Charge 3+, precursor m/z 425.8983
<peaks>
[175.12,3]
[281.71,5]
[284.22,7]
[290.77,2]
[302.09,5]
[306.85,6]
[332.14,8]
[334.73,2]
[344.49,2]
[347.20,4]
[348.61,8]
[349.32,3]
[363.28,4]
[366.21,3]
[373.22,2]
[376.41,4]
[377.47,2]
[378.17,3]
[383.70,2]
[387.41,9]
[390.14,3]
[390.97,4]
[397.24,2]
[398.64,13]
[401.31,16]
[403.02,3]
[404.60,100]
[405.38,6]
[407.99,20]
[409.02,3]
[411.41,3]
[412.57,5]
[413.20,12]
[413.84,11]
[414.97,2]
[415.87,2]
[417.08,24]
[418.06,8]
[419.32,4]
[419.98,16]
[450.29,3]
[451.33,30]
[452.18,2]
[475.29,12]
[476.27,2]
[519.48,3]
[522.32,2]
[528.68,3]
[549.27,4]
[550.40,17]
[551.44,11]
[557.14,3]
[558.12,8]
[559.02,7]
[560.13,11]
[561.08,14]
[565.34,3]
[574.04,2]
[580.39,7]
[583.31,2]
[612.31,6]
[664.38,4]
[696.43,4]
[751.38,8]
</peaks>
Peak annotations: 175.12 is y1 | 475.29 is y4 | 612.31 is y5 | 565.34 is b2 | 664.38 is b3 | 401.31 is b4(2+) | 419.98 is parent-18(3+) | 476.27 is y4 isotope
Sequence: (+304.21)-LM(+15.99)VHGNER
Chance of being right: 45%
Runners-up: other, probability 55%
Neutral mass: 1274.673 Da

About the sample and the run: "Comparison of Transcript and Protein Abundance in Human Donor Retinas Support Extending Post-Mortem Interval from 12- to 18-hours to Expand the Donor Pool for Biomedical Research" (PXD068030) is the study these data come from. The specimen is from Homo sapiens. Experimental condition: material: retina (macular punch inferior to fovea); mixed in multiplex: post-mortem interval 12 h and 18 h, 7 donors; fraction: high pH fraction 26% acetonitrile. For digestion, trypsin was used. The mass spectrometer used was Orbitrap Eclipse, with CID as the fragmentation method. MS2 resolution: low (0.5 m/z tolerance).